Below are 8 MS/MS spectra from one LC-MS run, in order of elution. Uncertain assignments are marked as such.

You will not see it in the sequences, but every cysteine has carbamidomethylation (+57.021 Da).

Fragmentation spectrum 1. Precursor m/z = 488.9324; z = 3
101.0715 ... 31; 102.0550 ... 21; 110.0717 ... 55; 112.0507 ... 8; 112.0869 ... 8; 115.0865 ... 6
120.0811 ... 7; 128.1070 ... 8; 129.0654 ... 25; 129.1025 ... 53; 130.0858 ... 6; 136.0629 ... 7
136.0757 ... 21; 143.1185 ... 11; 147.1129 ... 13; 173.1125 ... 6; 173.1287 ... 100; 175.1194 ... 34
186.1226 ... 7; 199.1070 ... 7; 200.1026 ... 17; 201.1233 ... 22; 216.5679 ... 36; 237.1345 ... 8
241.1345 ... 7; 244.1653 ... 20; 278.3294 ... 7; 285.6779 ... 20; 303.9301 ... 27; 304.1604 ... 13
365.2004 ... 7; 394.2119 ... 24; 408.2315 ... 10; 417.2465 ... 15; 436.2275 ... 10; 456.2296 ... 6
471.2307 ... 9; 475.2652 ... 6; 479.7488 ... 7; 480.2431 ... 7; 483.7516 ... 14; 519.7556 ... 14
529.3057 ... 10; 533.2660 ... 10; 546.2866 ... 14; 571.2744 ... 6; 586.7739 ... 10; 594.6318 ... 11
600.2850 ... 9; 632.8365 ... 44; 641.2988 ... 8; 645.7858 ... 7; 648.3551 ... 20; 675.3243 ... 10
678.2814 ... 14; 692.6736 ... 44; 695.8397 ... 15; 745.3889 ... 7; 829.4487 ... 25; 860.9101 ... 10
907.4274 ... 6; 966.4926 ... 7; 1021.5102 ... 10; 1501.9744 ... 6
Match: TVAQVHPTSATQPK (prob. 0.90)
Precursor error: +1.5 ppm; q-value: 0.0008
Peaks accounted for: 101.0715 [Imm-Q]; 110.0717 [Imm-H]; 129.1025 [y1-H2O]; 130.0858 [y1-NH3]; 147.1129 [y1]; 173.1287 [a2]; 201.1233 [b2]; 244.1653 [y2]; 436.2275 [internal AQVH]; 483.7516 [y9++]; 632.8365 [y12++]; 829.4487 [y8]; 966.4926 [y9]

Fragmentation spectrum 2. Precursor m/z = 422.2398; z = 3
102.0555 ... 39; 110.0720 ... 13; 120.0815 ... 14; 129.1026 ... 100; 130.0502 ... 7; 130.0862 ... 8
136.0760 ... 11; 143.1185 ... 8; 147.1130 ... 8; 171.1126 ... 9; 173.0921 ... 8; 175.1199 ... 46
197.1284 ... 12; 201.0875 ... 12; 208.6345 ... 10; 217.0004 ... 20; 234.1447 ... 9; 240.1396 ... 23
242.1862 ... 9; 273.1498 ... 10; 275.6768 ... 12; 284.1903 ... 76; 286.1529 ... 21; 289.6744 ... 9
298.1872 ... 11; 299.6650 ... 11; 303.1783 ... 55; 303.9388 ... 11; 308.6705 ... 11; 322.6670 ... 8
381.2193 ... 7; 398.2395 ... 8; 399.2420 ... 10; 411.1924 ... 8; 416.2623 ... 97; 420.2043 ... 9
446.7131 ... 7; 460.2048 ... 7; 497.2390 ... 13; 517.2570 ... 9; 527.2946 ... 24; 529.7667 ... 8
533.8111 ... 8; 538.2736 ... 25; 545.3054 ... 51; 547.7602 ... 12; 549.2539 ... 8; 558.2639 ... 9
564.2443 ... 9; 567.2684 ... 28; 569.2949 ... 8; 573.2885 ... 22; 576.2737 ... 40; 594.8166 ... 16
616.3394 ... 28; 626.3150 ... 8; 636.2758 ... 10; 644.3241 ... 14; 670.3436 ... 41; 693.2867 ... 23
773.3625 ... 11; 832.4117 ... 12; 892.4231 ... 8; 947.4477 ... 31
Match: RKNPVTSTFSK (prob. 0.90)
Precursor error: +3.2 ppm; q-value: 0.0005
Peaks accounted for: 120.0815 [Imm-F]; 129.1026 [y1-H2O]; 130.0862 [y1-NH3]; 147.1130 [y1]; 234.1447 [y2]; 240.1396 [b4-NH3++]; 289.6744 [b5-NH3++]; 298.1872 [b5++]; 381.2193 [y3]; 399.2420 [b3]; 569.2949 [y5]; 670.3436 [y6]

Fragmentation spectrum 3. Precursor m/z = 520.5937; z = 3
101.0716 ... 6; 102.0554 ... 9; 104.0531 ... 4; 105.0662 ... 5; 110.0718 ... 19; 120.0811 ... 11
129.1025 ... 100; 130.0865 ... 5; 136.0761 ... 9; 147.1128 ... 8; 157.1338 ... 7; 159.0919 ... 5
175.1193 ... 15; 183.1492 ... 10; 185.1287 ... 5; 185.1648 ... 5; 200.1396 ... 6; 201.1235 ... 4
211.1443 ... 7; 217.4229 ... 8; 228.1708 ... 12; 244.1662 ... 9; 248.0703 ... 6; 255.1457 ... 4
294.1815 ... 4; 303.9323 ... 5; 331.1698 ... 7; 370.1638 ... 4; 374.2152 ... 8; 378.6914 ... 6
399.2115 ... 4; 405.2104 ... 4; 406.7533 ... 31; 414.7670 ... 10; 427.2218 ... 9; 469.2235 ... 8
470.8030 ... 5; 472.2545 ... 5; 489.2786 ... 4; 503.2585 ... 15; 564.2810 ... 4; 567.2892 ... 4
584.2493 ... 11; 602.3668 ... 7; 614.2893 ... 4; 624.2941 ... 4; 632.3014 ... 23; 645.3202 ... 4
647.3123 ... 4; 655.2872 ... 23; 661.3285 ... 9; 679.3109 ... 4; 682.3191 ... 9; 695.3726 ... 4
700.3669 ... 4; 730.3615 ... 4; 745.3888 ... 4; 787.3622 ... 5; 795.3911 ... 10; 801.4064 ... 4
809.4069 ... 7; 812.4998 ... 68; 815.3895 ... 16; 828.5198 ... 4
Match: KQGGTLDDLEEQAR (prob. 0.99)
Precursor error: +0.4 ppm; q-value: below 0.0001
Peaks accounted for: 101.0716 [Imm-Q]; 102.0554 [Imm-E]; 120.0811 [b2-H2O++]; 175.1193 [y1]; 374.2152 [y3]; 472.2545 [b5]; 503.2585 [y4]; 614.2893 [y5-H2O]; 632.3014 [y5]; 700.3669 [b7]; 745.3888 [y6]; 815.3895 [b8]
Probable co-eluting peptide: KHIMGQNVADYMR [z=3] - 469.2235 [y3]; 584.2493 [y4]; 655.2872 [y5]; 809.4069 [b7]

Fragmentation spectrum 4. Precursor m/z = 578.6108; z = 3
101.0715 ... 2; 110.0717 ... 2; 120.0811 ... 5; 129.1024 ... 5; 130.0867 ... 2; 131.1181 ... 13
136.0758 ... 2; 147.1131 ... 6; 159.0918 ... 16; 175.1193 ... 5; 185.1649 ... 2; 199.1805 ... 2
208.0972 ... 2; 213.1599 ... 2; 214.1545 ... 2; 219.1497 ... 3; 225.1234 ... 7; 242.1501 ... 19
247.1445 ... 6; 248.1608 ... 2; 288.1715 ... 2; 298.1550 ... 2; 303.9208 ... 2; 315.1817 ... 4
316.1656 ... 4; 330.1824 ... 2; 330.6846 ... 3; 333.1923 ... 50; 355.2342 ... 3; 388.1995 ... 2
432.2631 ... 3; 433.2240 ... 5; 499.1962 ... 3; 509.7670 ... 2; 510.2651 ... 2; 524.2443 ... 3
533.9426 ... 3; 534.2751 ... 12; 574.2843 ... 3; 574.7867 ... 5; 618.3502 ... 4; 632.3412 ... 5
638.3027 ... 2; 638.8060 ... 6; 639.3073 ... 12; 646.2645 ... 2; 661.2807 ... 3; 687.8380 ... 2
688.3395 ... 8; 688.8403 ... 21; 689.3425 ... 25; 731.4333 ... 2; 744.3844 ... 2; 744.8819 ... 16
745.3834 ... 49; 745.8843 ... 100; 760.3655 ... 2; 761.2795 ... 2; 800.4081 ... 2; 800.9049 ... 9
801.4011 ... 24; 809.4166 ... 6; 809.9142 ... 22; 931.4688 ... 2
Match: HMETFDQNIEQITK (prob. 0.90)
Precursor error: +0.9 ppm; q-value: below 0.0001
Peaks accounted for: 101.0715 [Imm-Q]; 110.0717 [Imm-H]; 120.0811 [Imm-F]; 129.1024 [y1-H2O]; 130.0867 [y1-NH3]; 147.1131 [y1]; 248.1608 [y2]; 499.1962 [b4]; 618.3502 [y5]; 646.2645 [b5]; 731.4333 [y6]; 761.2795 [b6]

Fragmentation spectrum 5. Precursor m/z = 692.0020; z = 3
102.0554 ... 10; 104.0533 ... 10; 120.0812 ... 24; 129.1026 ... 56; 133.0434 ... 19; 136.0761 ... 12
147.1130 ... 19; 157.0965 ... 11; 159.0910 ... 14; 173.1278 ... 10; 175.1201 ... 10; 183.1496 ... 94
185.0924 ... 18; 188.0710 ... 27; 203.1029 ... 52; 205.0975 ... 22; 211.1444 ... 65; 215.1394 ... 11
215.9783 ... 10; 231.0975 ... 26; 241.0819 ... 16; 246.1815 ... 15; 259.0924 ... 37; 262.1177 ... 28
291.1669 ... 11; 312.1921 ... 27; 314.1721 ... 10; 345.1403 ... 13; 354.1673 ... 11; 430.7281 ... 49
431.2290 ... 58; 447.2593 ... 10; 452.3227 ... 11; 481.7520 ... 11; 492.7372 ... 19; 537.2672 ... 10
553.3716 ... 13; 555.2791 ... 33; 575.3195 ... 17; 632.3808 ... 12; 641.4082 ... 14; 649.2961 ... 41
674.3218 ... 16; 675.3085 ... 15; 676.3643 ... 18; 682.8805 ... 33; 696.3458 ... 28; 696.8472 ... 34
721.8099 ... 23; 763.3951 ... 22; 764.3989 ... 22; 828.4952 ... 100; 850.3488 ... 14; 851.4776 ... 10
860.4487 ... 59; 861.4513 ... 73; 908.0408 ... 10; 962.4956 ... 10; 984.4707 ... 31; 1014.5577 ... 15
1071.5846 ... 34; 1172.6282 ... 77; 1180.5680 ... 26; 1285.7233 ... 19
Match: KSNVIVMCGTPESFYDVK (prob. 0.60); else something unlisted (prob. 0.40)
Peaks accounted for: 102.0554 [Imm-E]; 104.0533 [Imm-M]; 120.0812 [Imm-F]; 129.1026 [y1-H2O]; 133.0434 [Imm-C(cam)]; 136.0761 [Imm-Y]; 147.1130 [y1]; 246.1815 [y2]; 492.7372 [y8++]; 984.4707 [y8]
Probable co-eluting peptide: EELSSLKPILTPSTGAGVGSK [z=3] - 259.0924 [b2]; 291.1669 [y3]; 447.2593 [y5]; 575.3195 [y7]; 676.3643 [y8]; 763.3951 [y9]; 860.4487 [y10]

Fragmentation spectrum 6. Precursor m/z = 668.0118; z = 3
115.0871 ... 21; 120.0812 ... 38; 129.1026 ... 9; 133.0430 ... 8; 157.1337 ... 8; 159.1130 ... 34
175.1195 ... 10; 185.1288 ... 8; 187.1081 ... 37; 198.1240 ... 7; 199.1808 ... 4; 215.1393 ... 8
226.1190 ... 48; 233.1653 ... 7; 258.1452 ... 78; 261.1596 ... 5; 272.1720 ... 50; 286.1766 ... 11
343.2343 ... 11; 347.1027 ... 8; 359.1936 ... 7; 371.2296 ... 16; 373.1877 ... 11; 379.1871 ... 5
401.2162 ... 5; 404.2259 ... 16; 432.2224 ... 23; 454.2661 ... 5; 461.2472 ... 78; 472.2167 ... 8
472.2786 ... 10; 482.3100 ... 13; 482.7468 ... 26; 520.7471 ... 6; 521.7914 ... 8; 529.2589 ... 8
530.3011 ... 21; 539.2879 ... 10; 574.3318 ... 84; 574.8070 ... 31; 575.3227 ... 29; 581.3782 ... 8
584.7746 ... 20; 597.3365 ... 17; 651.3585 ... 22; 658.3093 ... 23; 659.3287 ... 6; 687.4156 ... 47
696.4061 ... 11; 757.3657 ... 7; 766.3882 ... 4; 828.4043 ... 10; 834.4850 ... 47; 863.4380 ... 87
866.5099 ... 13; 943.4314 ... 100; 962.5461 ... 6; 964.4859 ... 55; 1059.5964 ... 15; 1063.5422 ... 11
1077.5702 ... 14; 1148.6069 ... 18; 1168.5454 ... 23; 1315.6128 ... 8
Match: RPTEICADPQFIIGGATR (prob. 0.99)
Precursor error: +1.7 ppm; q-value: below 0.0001
Peaks accounted for: 120.0812 [Imm-F]; 133.0430 [Imm-C(cam)]; 175.1195 [y1]; 198.1240 [internal PQ-CO]; 226.1190 [internal PQ]; 233.1653 [internal FI-CO]; 261.1596 [internal FI]; 347.1027 [internal CAD]; 373.1877 [internal PQF]; 379.1871 [b6++]; 404.2259 [y4]; 461.2472 [y5]; 472.2167 [b8++]; 520.7471 [b9++]; 521.7914 [y10-NH3++]; 530.3011 [y10++]; 574.3318 [y6]; 584.7746 [b10++]; 597.3365 [b5]; 658.3093 [b11++]; 687.4156 [y7]; 757.3657 [b6]; 828.4043 [b7]; 834.4850 [y8]; 943.4314 [b8]; 962.5461 [y9]; 1059.5964 [y10]; 1168.5454 [b10]; 1315.6128 [b11]

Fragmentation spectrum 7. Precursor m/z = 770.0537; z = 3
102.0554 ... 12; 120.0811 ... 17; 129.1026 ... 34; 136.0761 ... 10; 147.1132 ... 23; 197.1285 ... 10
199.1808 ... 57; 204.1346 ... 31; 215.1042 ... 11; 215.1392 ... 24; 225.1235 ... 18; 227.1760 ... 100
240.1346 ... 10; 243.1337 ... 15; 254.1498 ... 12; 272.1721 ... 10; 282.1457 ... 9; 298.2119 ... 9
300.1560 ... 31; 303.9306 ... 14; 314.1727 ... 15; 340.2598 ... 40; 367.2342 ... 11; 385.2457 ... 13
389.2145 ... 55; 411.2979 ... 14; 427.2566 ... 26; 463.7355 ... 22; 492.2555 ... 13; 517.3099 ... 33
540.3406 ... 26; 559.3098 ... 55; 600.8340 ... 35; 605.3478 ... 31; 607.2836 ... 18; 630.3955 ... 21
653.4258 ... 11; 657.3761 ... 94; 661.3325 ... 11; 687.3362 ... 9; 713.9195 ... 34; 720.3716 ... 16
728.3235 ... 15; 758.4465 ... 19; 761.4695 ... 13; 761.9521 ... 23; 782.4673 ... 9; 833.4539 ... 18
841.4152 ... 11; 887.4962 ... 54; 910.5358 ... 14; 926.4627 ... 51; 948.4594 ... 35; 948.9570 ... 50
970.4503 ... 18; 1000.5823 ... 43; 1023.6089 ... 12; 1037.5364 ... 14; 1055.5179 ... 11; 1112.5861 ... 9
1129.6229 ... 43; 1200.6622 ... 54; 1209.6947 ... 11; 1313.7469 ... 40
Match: ELGLPSGKNDEIEPAAFTYEK (prob. 0.90)
Precursor error: +5.3 ppm; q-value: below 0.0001
Peaks accounted for: 102.0554 [a1]; 120.0811 [Imm-F]; 129.1026 [y1-H2O]; 136.0761 [Imm-Y]; 147.1132 [y1]; 215.1392 [a2]; 225.1235 [b2-H2O]; 243.1337 [b2]; 282.1457 [b3-H2O]; 300.1560 [b3]; 463.7355 [y8++]; 687.3362 [y5]; 926.4627 [y8]; 948.4594 [y17++]; 948.9570 [y17++ isotope]
Probable co-eluting peptide: ILLAELEQLKGQGK [z=2] - 204.1346 [y2]; 227.1760 [b2]; 340.2598 [b3]; 389.2145 [y4]; 411.2979 [b4]; 517.3099 [y5]; 540.3406 [b5]; 630.3955 [y6]; 653.4258 [b6]; 782.4673 [b7]; 887.4962 [y8]; 1000.5823 [y9]; 1023.6089 [b9]; 1129.6229 [y10]; 1200.6622 [y11]; 1313.7469 [y12]

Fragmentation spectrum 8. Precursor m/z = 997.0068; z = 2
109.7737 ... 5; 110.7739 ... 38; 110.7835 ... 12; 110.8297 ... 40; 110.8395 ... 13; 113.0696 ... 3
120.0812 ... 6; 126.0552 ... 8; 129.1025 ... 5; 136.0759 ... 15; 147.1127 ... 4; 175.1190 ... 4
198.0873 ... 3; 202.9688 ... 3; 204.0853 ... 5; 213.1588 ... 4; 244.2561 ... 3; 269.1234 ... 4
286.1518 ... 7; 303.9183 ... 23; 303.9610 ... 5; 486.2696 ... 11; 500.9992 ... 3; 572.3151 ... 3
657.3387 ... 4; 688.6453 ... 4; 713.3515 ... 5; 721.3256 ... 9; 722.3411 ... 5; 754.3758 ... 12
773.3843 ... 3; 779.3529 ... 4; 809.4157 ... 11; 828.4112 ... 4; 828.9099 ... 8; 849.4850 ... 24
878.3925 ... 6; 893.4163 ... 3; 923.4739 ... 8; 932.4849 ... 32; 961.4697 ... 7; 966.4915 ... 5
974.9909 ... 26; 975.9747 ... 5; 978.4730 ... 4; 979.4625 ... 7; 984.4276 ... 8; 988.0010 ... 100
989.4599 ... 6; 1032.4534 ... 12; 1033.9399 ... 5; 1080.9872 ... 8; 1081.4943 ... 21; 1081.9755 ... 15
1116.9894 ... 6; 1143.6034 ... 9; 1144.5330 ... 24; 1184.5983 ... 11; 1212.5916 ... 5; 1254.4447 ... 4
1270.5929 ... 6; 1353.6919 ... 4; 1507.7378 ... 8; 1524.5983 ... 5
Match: ERVTPPEGYDVVTVFRE (prob. 0.90)
Precursor error: +1.9 ppm; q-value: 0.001
Peaks accounted for: 120.0812 [Imm-F]; 136.0759 [Imm-Y]; 269.1234 [b2-NH3]; 286.1518 [b2]; 486.2696 [b4]; 713.3515 [b13-H2O++]; 754.3758 [y13++]; 809.4157 [b7]; 849.4850 [y7]; 923.4739 [b16++]; 932.4849 [y16++]; 988.0010 [precursor-H2O++]; 1144.5330 [b10]; 1184.5983 [y10]; 1507.7378 [y13]

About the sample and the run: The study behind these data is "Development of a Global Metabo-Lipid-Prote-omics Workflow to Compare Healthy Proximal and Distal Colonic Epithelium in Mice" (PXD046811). In terms of species, the sample is from Mus musculus. Recorded for this sample: genotype: wild type; health: healthy. Proteolysis was carried out with trypsin. MS instrument: Q Exactive HF-X | fragmentation: HCD.